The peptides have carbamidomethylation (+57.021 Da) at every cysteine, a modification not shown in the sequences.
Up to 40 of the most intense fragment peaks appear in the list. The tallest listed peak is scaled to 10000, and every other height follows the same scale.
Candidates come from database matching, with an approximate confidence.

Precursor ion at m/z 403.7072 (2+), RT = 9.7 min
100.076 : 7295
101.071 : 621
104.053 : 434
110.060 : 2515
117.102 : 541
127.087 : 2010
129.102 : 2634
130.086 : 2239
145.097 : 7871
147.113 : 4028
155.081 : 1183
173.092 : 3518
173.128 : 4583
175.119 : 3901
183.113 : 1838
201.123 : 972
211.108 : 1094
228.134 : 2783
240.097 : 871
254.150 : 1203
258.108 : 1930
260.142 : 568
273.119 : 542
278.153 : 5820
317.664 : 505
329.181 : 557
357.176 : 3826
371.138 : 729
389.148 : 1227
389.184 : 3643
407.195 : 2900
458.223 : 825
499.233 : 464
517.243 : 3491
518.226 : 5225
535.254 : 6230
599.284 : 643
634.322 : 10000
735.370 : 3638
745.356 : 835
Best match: ATVQEMK (high)
Chemical formula: C33H59N9O12S | Calculated monoisotopic mass: 805.4004 Da | Bonds covered: 6 of 6 | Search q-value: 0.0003 | Neutral mass: 805.400 Da
Explained peaks: y1+ (147.11); y2+ (278.15); y3+ (407.20); y4+ (535.25); y5+ (634.32); y5++ (317.66); y6+ (735.37); b2+ (173.09); y1-H2O+ (129.10); y1-NH3+ (130.09); y2-H2O+ (260.14); y3-H2O+ (389.18); y4-H2O+ (517.24); y4-NH3+ (518.23); b2-H2O+ (155.08); b3-H2O+ (254.15); a2+ (145.10); int TV-CO (173.13); int TV-H2O (183.11); int TV (201.12); int VQ (228.13); int QE-H2O (240.10); int QE (258.11); int TVQ (329.18); int VQE (357.18); int QEM-H2O (371.14); int QEM (389.15); int TVQE (458.22); Imm-Q (101.07); Imm-M (104.05)

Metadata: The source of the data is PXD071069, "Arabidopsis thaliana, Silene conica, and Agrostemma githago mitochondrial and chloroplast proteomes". Sample conditions: organism: Arabidopsis thaliana; strain: Col-0; material: purified chloroplasts from rosette leaves; time: about 9 weeks after sowing; medium: potting mix, short day (10 h light); extract: PreOmics iST lysis, S-trap tryptic digest. Digestion of the proteins employed trypsin. Which instrument and fragmentation? Q Exactive HF and HCD.